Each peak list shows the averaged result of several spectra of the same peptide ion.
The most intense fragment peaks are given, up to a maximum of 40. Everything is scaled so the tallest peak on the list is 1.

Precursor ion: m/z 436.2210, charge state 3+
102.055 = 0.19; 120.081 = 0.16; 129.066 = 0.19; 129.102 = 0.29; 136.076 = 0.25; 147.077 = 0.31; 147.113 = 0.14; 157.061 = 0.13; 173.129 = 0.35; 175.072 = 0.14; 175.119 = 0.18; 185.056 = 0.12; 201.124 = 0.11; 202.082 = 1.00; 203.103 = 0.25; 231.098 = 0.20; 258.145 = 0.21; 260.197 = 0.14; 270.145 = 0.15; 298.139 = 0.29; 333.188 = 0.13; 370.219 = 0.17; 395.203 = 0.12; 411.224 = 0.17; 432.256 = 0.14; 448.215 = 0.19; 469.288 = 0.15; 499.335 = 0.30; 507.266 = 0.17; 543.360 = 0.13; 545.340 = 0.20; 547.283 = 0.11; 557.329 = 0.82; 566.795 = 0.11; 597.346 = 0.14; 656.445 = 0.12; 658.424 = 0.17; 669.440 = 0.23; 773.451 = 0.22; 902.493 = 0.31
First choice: SSTEEDLLREK (prob. 99%)
PTMs: none | Elemental formula: C53H91N15O23 | Calculated monoisotopic mass: 1305.6412 Da | Explained intensity: 29% | Bonds covered: 7 of 10
Peak annotations:
147.077 a2
902.493 y7
129.102 y1-H2O
773.451 y6
258.145 y2-H2O
545.340 y4
102.055 imm(E)
658.424 y5
432.256 y3
175.072 b2
147.113 y1
157.061 b2-H2O
566.795 y9++

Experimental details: Sample: Escherichia coli. Ion dissociation was performed by HCD.